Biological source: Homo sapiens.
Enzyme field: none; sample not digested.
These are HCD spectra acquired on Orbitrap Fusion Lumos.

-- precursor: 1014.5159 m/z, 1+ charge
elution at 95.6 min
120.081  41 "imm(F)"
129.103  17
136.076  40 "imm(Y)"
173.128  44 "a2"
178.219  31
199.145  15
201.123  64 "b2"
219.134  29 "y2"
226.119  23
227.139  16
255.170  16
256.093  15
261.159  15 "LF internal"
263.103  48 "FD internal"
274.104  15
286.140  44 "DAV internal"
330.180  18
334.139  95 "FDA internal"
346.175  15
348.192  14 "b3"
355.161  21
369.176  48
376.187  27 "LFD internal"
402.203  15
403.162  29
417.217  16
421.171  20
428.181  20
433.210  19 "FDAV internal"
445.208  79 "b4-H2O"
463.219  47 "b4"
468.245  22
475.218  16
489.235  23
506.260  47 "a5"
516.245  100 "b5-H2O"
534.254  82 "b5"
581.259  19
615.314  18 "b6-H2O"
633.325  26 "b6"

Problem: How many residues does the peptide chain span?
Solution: Residues: 9.

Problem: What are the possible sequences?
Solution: {"SLFDAVYSL": "very strong"}

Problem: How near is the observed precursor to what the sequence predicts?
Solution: Since the calculated m/z is 1014.5142, the error works out to +1.6 ppm.